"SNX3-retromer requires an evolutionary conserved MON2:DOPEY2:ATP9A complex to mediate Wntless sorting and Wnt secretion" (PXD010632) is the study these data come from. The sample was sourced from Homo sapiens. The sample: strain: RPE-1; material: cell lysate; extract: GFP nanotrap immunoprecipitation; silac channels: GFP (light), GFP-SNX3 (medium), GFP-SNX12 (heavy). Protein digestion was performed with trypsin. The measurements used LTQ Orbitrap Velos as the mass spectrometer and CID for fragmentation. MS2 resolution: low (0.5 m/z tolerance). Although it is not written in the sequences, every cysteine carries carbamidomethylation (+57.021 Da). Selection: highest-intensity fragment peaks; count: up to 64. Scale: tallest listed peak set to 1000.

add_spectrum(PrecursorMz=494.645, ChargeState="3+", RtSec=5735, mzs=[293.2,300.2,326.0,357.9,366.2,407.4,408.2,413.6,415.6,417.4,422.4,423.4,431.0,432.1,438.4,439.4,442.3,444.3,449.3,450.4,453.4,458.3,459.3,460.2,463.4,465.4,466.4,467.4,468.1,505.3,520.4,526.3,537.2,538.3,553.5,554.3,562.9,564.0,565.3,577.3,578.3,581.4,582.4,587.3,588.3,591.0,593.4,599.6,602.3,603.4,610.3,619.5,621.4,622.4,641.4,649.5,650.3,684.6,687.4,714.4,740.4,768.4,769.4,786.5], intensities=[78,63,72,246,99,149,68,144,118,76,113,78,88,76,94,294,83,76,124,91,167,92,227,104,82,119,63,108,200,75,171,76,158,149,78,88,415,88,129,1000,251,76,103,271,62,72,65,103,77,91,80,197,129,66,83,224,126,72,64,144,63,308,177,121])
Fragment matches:
407.4 → y3
577.3 → y5
714.4 → y6
357.9 → y6 2+
587.3 → y10 2+
621.4 → b5
768.4 → b6
453.4 → b7 2+
293.2 → b2-NH3
603.4 → b5-H2O
593.4 → a5
520.4 → y4 or b4
578.3 → y5 isotope
622.4 → b5 isotope
769.4 → b6 isotope
Peptide call: FR[+6.0201]PLTFHGLILR[+6.0201]
Estimated confidence: confident
Molecular formula: C59[13C]12H112N20O14 | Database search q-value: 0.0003 | Protein: H(+)/Cl(-) exchange transporter 6 (CLCN6, P51797) | Location: 736-747 | Protein's organism: Homo sapiens